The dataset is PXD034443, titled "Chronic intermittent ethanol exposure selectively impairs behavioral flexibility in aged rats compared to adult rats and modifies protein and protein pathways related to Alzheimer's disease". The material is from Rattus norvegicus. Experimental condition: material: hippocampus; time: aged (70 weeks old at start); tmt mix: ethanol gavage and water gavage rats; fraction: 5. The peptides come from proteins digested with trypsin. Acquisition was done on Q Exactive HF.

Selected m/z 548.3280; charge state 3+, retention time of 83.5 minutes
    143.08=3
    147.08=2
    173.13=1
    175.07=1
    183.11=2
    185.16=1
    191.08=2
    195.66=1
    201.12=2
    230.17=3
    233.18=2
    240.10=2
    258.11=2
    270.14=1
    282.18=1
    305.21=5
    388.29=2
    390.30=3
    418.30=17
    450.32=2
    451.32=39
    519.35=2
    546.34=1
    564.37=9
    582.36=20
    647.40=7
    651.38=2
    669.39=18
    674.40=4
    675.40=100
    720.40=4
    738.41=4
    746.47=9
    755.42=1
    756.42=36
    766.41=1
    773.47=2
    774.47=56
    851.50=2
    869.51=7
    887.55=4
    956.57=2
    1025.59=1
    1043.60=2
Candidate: [+304.2071]-LEQVLSSMK[+304.2071]
Est. probability: 0.99
Could also be: none found
Modifications: a TMTpro tag on the N-terminus and a TMTpro tag on K9
Chemical formula: C60[13C]14H129N13[15N]4O21S
Calculated monoisotopic mass: 1641.9621 Da
Error: +0.1 ppm
Explained intensity: 89%
Bonds covered: 7 of 8
Organism: Rattus norvegicus
Precursor neutral mass: 1641.962 Da
Order not shown by the fragments: E2-Q3
Peak identities: int(SS-CO) (147.08), int(LS-CO) (173.13), int(SS) (175.07), int(LS-H2O) (183.11), int(LS) (201.12), int(EQ-H2O) (240.10), int(EQ) (258.11), whole tag (305.21), a(1)+ (390.30), b(1)+ (418.30), y(1)+ (451.32), a(2)+ (519.35), y(2)+ (582.36), a(3)+ (647.40), y(3)-H2O+ (651.38), y(3)+ (669.39), b(3)+ (675.40), y(4)-H2O+ (738.41), a(4)+ (746.47), y(4)+ (756.42), b(4)+ (774.47), y(5)-H2O+ (851.50), y(5)+ (869.51), b(5)+ (887.55), b(6)-H2O+ (956.57), b(7)-H2O+ (1043.60)